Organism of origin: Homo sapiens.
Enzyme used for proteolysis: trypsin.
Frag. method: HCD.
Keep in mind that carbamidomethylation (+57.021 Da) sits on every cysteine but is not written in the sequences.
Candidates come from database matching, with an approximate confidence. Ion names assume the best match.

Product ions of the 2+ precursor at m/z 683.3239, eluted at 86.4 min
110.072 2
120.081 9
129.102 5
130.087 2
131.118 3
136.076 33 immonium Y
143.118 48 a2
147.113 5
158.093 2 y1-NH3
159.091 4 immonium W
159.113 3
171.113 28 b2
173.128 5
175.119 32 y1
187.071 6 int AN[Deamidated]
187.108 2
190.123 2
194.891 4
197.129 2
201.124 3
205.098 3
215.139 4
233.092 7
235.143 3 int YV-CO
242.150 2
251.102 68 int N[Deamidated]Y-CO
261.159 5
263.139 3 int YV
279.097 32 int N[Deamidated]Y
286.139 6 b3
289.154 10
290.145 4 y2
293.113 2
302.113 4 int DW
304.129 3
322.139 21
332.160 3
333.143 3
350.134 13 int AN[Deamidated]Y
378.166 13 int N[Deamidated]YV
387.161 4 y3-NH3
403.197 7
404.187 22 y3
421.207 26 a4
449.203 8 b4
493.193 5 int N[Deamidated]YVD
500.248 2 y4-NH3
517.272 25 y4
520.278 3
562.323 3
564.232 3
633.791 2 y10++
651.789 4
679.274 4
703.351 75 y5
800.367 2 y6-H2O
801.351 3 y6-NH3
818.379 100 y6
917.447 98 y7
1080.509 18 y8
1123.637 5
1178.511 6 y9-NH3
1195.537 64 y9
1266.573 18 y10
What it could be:
#1 VAN[Deamidated]YVDWINDR | very high
Theoretical neutral mass: 1364.6361 Da | Source protein: Hepatocyte growth factor activator serine protease (HGFAC, Q04756) | Position in protein: 634-644 | Neutral mass: 1364.633 Da | Order not shown by the fragments: none